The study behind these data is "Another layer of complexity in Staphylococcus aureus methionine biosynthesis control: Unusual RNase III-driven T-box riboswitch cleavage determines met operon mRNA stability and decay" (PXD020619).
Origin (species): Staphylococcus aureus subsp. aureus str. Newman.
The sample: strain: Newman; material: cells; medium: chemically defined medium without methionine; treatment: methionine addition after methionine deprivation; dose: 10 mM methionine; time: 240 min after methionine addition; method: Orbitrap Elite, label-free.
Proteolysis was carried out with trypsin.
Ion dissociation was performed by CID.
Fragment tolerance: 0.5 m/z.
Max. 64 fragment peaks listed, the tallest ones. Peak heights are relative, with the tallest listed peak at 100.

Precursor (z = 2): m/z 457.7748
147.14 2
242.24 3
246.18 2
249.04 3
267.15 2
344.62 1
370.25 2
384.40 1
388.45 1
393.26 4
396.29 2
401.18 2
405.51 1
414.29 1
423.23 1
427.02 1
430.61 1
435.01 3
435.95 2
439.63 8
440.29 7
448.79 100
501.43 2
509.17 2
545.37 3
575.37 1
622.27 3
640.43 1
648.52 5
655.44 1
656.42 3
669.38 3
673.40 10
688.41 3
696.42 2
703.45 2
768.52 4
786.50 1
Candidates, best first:
1. EHFILKK [confident]
Backbone bonds with an ion: 5 of 6
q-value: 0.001
Source protein: Uncharacterized protein (NWMN_2444, A0A0H3KIY0)
Location: 17-23
Protein's organism: Staphylococcus aureus
Precursor neutral mass: 913.535 Da
Peak annotations: 448.79 [p-H2O²⁺]; 648.52 [y5]; 393.26 [y6²⁺]; 249.04 [b2-H2O]; 147.14 [y1]; 501.43 [y4]; 640.43 [b5]